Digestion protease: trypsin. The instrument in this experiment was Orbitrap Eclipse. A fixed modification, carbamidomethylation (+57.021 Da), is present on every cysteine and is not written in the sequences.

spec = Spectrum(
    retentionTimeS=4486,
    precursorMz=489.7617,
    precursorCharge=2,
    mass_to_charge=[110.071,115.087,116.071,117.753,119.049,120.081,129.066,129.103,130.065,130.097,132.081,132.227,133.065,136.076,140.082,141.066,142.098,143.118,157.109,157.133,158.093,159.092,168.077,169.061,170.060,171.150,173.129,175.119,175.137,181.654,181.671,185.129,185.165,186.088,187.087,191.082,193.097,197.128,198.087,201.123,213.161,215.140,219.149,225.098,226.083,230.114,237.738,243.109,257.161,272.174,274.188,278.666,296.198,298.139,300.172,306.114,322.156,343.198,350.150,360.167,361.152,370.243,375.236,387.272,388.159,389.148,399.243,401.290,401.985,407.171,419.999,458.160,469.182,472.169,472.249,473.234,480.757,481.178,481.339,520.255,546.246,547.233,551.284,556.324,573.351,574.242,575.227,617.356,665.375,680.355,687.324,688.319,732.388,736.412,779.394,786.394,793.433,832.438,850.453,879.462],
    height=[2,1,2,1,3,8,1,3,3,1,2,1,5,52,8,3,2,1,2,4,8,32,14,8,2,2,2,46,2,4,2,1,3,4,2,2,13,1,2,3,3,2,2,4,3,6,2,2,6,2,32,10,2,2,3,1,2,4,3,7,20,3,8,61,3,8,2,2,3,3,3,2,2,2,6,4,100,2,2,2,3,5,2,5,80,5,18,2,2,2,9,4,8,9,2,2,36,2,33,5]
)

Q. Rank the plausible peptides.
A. QGGYWLVR
How sure: near certain

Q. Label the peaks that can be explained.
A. Y immonium 136.076, y1-H2O 157.109, a2 158.093, W immonium 159.092, b2-H2O 168.077, b2-NH3 169.061, y1 175.119, LV-CO internal 185.165, b2 186.088, LV internal 213.161, b3-H2O 225.098, b3-NH3 226.083, b3 243.109, y2-NH3 257.161, WL-CO internal 272.174, y2 274.188, y4-NH3(2+) 278.666, WL internal 300.172, YW-CO internal 322.156, YW internal 350.150, y3-NH3 370.243, y3 387.272, b4-H2O 388.159, b4-NH3 389.148, GYW internal 407.171, precursor-H2O(2+) 480.757, GYWL internal 520.255, y4-NH3 556.324, y4 573.351, b5-H2O 574.242, b5-NH3 575.227, b6-H2O 687.324, y5 736.412, b7-H2O 786.394, y6 793.433, y7 850.453

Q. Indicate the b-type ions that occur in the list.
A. b2 and b3.

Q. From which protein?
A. Methyltransferase (Rv3528c, I6YGE4), residues 8 to 15.